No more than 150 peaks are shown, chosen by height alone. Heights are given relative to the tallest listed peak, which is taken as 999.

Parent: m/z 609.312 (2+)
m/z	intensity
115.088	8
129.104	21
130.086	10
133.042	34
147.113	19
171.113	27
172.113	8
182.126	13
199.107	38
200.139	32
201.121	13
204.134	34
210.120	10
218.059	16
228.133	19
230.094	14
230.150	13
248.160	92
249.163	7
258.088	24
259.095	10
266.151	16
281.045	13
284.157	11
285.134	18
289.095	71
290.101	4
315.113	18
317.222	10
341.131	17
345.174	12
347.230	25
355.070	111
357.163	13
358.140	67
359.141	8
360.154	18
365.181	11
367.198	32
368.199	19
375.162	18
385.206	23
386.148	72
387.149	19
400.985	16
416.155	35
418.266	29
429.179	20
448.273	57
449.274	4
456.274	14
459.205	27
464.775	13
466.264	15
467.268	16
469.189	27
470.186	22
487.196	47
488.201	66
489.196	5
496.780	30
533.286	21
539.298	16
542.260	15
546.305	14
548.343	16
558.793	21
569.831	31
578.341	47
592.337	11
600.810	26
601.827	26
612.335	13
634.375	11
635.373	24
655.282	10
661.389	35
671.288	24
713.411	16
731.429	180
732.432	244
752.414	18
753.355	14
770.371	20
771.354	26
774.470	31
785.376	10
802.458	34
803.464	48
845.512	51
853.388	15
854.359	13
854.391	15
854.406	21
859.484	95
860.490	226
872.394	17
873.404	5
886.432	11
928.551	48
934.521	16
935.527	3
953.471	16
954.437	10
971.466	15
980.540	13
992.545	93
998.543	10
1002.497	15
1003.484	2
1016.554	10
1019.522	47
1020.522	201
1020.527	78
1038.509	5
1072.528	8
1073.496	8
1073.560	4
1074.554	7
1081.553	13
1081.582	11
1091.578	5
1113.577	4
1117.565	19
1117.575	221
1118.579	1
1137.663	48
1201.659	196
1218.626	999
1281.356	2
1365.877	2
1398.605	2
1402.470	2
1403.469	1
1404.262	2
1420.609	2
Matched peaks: y7 at 731.429, y9 at 859.484, y2 at 248.160, y4 at 448.273, b5 at 487.196, y10 at 1019.522, b2 at 199.107, b4 at 416.155, y8 at 802.458, imm C(cam) at 133.042, b5-H2O at 469.189, a2 at 171.113, a5 at 459.205, prec-NH3^2+ at 600.810, y3 at 347.230, b7 at 671.288, y11^2+ at 558.793, y1 at 147.113, b3-H2O at 341.131, y7-H2O at 713.411, y10-NH3 at 1002.497, b9-H2O 13C at 854.391, b9-H2O at 853.388, y2-H2O at 230.150, y6 at 634.375, y1-NH3 at 130.086, y2 13C at 249.163, y4 13C at 449.274
Proposed sequence: TPC[Carbamidomethyl]GAPSVTVTK
Certainty: 0.99
Lower-ranked matches: none close
Calculated monoisotopic mass: 1216.6122 Da | Share of listed intensity explained: 19% | Cleavages seen: 11 of 11 | Organism: Sus scrofa | Residues whose order the peaks leave open: none

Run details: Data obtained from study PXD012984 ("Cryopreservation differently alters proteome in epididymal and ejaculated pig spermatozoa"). Organism of origin: Sus scrofa domesticus. Experimental condition: material: spermatozoa. Protease for the digest: trypsin. The instrument used was TripleTOF 5600.